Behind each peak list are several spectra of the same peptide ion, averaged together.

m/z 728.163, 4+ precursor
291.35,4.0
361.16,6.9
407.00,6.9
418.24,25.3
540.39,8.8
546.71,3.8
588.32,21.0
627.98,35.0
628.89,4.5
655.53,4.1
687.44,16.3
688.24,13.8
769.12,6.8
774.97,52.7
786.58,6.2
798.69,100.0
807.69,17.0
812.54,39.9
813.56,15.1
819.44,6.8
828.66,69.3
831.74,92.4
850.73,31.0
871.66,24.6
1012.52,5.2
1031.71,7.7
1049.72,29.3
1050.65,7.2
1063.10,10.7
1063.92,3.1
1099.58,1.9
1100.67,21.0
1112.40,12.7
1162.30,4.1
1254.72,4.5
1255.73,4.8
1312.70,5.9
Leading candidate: [iTRAQ4plex]-TLGGILLPSTAQSK[iTRAQ4plex]PQGGEVVAVGEGR (almost certain)
Molecular formula: C121[13C]6H217N35[15N]2O40 | Cleavages seen: 9 of 26 | From protein: 20 kDa chaperonin, chloroplastic (CPN20, O65282) | Taxon: Arabidopsis thaliana | Stretches of unproven order: T1-L7, P8-A11, S13-K14, P15-E19, A22-V23, E25-R27
Peaks accounted for: 361.16 y_3 | 418.24 y_4 | 588.32 y_6 | 687.44 y_7 | 786.58 y_8 | 1254.72 y_13 | 627.98 y_13 2+ | 807.69 y_15 2+ | 871.66 y_16 2+ | 1049.72 y_20 2+ | 812.54 b_7 | 828.66 b_14 2+ | 1112.40 b_20 2+ | 1012.52 y_11-NH3 | 819.44 b_14-H2O 2+ | 813.56 b_7 isotope

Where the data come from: Organism(s): Arabidopsis thaliana. Ion dissociation was performed by CID. Expect fragment mass errors of up to 0.5 m/z.